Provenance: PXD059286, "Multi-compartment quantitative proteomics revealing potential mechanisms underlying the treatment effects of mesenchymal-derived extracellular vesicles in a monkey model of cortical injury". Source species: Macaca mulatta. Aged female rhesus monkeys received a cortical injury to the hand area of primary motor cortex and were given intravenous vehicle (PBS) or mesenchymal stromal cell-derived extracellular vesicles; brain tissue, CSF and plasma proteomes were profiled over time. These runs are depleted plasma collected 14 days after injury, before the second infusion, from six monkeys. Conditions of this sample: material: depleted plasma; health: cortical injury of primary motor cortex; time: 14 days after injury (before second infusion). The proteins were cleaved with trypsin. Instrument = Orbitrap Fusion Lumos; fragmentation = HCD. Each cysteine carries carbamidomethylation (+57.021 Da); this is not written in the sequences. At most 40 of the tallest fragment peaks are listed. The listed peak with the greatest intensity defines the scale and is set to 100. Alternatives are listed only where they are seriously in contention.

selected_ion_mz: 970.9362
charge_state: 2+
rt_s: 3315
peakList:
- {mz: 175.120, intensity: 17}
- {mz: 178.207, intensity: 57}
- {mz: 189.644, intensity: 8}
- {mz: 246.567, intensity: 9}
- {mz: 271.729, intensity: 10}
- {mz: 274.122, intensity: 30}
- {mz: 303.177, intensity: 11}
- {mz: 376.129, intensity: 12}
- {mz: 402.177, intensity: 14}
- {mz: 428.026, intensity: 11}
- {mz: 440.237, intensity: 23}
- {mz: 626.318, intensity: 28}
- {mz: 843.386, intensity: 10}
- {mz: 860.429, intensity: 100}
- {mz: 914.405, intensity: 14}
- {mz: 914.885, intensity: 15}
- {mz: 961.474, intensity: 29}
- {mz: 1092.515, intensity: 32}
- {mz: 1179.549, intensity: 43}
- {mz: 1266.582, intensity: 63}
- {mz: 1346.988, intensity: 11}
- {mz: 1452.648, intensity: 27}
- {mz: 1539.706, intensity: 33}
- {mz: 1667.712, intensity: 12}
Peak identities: 175.120 y1; 303.177 y2; 440.237 y3; 626.318 y4; 860.429 y6; 961.474 y7; 1092.515 y8; 1179.549 y9; 1266.582 y10; 1452.648 y11; 1539.706 y12; 914.405 y14++; 274.122 b2; 402.177 b3; 376.129 internal CQS
Match: ICQSWSSMTPHWHQR
Confidence: near certain
Mods: only the fixed ones
Molecular formula: C84H121N27O23S2
Calculated monoisotopic mass: 1939.8570 Da
Precursor neutral mass: 1939.858 Da
Stretches of unproven order: P10-H11